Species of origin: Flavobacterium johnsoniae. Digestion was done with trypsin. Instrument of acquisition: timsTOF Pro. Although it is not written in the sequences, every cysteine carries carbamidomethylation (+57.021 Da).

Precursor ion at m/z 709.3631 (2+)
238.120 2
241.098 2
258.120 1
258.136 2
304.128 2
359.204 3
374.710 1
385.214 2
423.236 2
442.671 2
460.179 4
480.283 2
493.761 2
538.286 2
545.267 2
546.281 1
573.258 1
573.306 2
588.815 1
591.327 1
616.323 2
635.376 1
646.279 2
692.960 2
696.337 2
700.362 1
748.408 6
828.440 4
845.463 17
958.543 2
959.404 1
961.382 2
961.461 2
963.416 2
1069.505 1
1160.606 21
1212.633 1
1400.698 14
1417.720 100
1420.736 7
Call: WASDIPNKFPSR, 99%
Mods: none | Elemental formula: C65H96N18O18 | Theoretical neutral mass: 1416.7150 Da | Explained intensity: 74% | Cleavages seen: 6 of 11 | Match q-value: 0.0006 | From protein: Metallophosphoesterase (Fjoh_4929, A5FA43) | Residues: 394-405 | Organism: Flavobacterium johnsoniae | Measured neutral mass: 1416.712 Da | Termini: one end was not made by the enzyme | Stretches of unproven order: S3-D4, N7-F9, P10-R12
Peak assignments: 359.204 = y3, 748.408 = y6, 374.710 = y6^2, 845.463 = y7, 423.236 = y7^2, 958.543 = y8, 1160.606 = y10, 616.323 = y11^2, 258.120 = b2, 460.179 = b4, 573.258 = b5, 828.440 = y7-NH3, 545.267 = a5, 700.362 = precursor-H2O^2, 1417.720 = precursor